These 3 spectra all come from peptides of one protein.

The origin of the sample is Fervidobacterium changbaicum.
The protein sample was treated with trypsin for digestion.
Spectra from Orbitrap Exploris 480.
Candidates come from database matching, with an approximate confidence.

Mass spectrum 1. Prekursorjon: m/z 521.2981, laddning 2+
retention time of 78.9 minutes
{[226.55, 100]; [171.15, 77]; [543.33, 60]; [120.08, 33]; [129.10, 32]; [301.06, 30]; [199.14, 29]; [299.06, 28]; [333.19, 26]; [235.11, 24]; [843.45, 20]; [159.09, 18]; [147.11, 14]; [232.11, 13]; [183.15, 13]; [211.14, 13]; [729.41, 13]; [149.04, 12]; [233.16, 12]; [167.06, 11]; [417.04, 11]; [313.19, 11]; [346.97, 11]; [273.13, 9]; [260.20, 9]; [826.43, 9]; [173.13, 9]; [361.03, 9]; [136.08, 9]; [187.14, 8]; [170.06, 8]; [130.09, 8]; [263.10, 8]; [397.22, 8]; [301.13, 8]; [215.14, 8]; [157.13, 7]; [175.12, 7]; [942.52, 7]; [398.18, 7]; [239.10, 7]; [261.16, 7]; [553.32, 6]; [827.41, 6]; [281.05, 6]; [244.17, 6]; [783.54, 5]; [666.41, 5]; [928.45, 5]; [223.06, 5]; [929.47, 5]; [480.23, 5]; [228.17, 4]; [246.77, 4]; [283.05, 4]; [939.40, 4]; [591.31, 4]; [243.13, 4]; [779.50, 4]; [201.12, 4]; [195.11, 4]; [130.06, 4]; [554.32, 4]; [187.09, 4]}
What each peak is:
- 129.10: y1-H2O
- 130.09: y1-NH3
- 147.11: y1
- 159.09: W immonium
- 171.15: a2
- 199.14: b2
- 313.19: b3
- 333.19: y2
- 397.22: int(WPI)
- 398.18: int(NWP)
- 543.33: y4
- 729.41: y5
- 826.43: y6-NH3
- 843.45: y6
- 942.52: y7
Match: VVNWPIWK
Confidence in the match: 0.99

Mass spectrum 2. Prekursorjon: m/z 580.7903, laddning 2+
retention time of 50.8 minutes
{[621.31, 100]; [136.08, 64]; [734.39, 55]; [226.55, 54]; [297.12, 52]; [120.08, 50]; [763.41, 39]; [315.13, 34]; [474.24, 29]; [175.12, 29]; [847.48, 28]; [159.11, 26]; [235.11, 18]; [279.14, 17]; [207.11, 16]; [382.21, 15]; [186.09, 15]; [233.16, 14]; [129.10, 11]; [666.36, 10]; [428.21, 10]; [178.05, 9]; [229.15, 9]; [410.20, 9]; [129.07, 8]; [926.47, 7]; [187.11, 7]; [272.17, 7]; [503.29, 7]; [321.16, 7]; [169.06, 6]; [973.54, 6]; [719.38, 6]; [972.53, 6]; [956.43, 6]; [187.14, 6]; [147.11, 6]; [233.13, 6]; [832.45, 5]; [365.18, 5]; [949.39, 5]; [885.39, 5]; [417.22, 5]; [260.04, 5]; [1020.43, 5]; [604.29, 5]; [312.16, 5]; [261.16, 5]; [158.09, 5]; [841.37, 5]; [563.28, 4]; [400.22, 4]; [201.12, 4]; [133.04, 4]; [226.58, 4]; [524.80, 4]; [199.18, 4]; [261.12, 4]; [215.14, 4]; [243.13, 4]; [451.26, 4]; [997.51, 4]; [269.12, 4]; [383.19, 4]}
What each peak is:
- 136.08: Y immonium
- 158.09: y1-NH3
- 175.12: y1
- 207.11: a2
- 235.11: b2
- 382.21: y6 2+
- 503.29: y4
- 666.36: y5
- 763.41: y6
- 926.47: y7
- 997.51: y8
Match: YAYPYITNR
Confidence in the match: 0.99

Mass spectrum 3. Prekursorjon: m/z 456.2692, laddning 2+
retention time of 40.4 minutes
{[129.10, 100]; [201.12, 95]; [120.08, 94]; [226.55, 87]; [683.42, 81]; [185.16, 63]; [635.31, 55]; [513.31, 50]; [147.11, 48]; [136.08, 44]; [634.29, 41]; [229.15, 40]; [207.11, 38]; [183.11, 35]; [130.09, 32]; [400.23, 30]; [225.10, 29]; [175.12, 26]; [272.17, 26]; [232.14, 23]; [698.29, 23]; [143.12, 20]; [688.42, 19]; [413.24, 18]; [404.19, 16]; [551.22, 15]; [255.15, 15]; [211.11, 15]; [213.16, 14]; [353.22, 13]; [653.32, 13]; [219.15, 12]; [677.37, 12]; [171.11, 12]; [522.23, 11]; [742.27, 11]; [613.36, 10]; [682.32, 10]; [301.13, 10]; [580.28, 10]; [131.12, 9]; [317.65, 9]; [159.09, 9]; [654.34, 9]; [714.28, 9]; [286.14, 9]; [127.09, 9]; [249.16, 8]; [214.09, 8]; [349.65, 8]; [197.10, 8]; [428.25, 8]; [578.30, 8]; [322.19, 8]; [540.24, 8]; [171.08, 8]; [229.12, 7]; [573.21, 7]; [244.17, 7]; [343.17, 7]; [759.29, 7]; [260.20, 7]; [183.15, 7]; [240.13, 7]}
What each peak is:
- 175.12: y1
- 201.12: a2
- 211.11: b2-H2O
- 229.12: b2
- 255.15: y2-NH3
- 272.17: y2
- 286.14: b3
- 400.23: y3
- 513.31: y4
- 683.42: y6
Match: EVGLIQPR
Confidence in the match: 0.99

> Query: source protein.
ABC transporter substrate-binding protein (CBS1_05560, A0ABX5QRY7).

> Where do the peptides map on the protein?
YAYPYITNR (87-95), VVNWPIWK (289-296), EVGLIQPR (342-349).

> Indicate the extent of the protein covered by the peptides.
Residue count: 25 covered of 421 total (6%).